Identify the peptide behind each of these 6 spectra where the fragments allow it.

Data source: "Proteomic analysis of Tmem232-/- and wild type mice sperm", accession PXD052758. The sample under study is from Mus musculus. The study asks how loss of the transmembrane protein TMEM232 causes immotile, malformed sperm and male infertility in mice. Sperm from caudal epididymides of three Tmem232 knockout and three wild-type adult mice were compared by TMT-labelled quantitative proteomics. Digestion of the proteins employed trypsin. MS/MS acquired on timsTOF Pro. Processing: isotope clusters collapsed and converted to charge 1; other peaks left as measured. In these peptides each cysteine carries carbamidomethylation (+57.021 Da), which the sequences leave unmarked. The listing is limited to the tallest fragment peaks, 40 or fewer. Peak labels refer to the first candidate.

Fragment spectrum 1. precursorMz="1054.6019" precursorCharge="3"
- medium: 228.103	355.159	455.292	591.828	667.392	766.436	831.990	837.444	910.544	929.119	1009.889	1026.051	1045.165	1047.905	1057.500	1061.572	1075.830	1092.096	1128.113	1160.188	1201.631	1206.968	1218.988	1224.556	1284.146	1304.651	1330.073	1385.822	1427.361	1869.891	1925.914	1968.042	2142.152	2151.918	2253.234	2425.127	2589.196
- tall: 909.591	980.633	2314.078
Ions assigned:
- y8+, 909.591
- y8++, 455.292
- y9+ +A, 980.633
- y17++, 910.544
- b7+, 766.436
- b19+, 1968.042
- b22+ +TLA, 2253.234
- b11-H2O++, 591.828
- b20-H2O++, 1026.051
Peptide call: KPEIAQVIASYAATGPEQLTLAPGQLILIR (0.60); something else (0.40)
Measured neutral mass: 3160.784 Da

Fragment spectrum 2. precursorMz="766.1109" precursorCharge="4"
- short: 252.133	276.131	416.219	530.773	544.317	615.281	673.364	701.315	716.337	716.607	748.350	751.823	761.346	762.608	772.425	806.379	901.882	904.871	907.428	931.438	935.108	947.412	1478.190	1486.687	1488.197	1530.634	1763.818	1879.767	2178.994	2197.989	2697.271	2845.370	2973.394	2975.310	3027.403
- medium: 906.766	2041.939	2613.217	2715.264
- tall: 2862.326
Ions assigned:
- y4+, 416.219
- y5+ +K, 544.317
- y6+ +E, 673.364
- y7+ +V, 772.425
- y9++ +KC, 530.773
- y12++ +CWD, 761.346
- y14+ +EL, 1763.818
- y16+ +FM, 2041.939
- y17+ +H, 2178.994
- y22+, 2715.264
- y23+ +F, 2862.326
- y23++++, 716.337
- y24++++ +Q, 748.350
- y22-H2O+, 2697.271
- y24-NH3+, 2973.394
- y24-H2O++, 1486.687
Peptide call: AQFTAQVHHFMELCWDKCVEKPGSR (0.90)
Share of listed intensity explained: 67%
Protein's organism: Mus musculus
Measured neutral mass: 3060.414 Da
Stretches of unproven order: T4-H8, F10-M11, E12-L13, C14-D16, K17-C18, P22-R25

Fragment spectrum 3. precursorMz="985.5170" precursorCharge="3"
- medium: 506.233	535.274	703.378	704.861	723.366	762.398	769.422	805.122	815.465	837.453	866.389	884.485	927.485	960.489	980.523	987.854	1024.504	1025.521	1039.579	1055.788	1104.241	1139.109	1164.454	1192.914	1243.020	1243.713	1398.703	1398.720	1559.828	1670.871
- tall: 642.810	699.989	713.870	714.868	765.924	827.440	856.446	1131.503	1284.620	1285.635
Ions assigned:
- y8+, 1024.504
- y10+ +PY, 1284.620
- y10++, 642.810
- y23+++, 927.485
- b8+, 856.446
- b16++, 884.485
- b13-H2O++, 713.870
- b15-NH3++, 827.440
Peptide call: SSKPNQTLPLYNTLLPYTFLEDMIR (0.60); something else (0.40)
Measured neutral mass: 2953.529 Da

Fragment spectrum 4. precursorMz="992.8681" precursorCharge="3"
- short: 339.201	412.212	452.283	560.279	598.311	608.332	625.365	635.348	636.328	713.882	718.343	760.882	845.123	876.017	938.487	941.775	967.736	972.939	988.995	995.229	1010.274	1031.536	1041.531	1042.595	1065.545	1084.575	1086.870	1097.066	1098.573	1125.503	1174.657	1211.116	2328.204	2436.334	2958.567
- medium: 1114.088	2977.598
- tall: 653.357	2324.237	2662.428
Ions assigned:
- y11+, 1174.657
- y20++, 1065.545
- y21++ +P, 1114.088
- y25+, 2662.428
- b4+, 412.212
- b6+ +QL, 653.357
- b10+, 1031.536
- b22+, 2324.237
- b6-H2O+, 635.348
- b6-NH3+, 636.328
- b11-H2O+, 1084.575
- a6+, 625.365
- internal LPQ, 339.201
- internal LPQL, 452.283
Peptide call: SNLPQLPPPSAQPVYNVIEAAHIASHIL (0.90)
Share of listed intensity explained: 76%
Protein's organism: Mus musculus
Measured neutral mass: 2975.582 Da
Stretches of unproven order: S1-L3, Q5-L6, P9-S10, A11-V17, I18-H22, I23-L28

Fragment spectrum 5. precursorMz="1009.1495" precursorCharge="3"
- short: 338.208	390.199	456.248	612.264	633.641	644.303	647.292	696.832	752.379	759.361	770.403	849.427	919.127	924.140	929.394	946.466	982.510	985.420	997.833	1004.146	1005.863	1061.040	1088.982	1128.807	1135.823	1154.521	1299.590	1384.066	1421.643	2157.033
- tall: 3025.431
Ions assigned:
- y9+, 985.420
- y11++ +HT, 612.264
- y19++, 1088.982
- b8+, 849.427
- y14-NH3++, 759.361
- b6-H2O+, 647.292
- precursor+, 3025.431
Peptide call: LASTEYAIYDHNITPLHTDFSGSSTER (0.60); something else (0.40)
Measured neutral mass: 3024.427 Da

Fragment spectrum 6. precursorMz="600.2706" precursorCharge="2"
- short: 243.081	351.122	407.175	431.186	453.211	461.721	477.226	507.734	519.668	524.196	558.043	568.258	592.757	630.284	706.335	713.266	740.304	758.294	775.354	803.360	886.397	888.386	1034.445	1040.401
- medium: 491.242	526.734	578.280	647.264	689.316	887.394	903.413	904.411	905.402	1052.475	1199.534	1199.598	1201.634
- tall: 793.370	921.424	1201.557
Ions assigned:
- y4+, 491.242
- y5+ +S, 578.280
- y6+ +Q, 706.335
- y7+ +S, 793.370
- y8+ +Q, 921.424
- y9+ +M, 1052.475
- y9++, 526.734
- b3+ +FMQ, 407.175
- y6-NH3+, 689.316
- y7-H2O+, 775.354
- y8-H2O+, 903.413
- y8-NH3+, 904.411
- y9-H2O+, 1034.445
- precursor+, 1199.534
- internal QSQS, 431.186
Peptide call: FMQSQSTDQK (0.99)
Share of listed intensity explained: 56%
Protein's organism: Mus musculus
Measured neutral mass: 1198.527 Da
Stretches of unproven order: T7-K10